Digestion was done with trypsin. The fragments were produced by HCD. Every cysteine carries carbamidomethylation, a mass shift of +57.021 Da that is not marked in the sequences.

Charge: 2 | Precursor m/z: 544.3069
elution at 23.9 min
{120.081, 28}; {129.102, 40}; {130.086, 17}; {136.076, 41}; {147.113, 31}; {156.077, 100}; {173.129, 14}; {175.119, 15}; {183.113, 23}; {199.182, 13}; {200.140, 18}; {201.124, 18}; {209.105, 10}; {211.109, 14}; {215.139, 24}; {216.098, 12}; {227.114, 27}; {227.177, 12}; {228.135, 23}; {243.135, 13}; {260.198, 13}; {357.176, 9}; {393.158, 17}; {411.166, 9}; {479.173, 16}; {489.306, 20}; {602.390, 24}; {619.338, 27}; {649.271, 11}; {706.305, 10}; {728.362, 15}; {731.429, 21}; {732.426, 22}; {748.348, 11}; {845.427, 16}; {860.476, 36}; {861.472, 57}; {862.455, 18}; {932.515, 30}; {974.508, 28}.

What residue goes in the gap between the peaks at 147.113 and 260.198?
Gap of 113.085 observed, consistent with residue mass 113.084 for leucine or isoleucine (L/I).

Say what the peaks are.
147.11 y1 +K; 260.20 y2 +L; 489.31 y4 +TQ; 602.39 y5 +L; 731.43 y6 +E; 860.48 y7 +E; 228.14 b2 +LN; 357.18 b3 +E; 129.10 y1-H2O; 130.09 y1-NH3; 211.11 b2-NH3; 200.14 a2

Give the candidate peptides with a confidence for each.
1) LNEELTQLK [very strong]